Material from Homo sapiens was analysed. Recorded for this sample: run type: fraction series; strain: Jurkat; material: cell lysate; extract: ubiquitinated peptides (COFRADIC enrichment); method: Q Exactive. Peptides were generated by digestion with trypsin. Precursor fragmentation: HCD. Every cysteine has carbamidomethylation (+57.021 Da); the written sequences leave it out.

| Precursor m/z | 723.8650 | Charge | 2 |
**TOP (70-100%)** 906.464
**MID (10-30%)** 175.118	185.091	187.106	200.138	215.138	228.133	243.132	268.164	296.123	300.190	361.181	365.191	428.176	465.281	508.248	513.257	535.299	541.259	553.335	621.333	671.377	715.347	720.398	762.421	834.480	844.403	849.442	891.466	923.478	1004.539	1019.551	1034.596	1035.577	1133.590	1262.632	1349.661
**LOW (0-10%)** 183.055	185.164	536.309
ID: PSENLGQ[+0.9840]VLFGER
Est. probability: 0.99
Also possible: none
Mods: deamidation on Q7; Explained intensity: 55%; Backbone bonds with an ion: 11 of 12; Protein: Transmembrane 9 superfamily member 2 (TM9SF2, Q99805); Position in protein: 92-104; Species: Homo sapiens; Precursor neutral mass: 1445.715 Da; Order not fixed by the main ion series: G11-E12
Ions assigned:
  906.464 y8
  1349.661 y12
  1133.590 y10
  720.398 y6
  621.333 y5
  175.118 y1
  1019.551 y9
  428.176 b4
  1262.632 y11
  541.259 b5
  849.442 y7
  185.091 b2
  715.347 precursor-17^2
  361.181 y3
  228.133 internal NL
  296.123 b3-18
  200.138 internal NL-28
  508.248 y4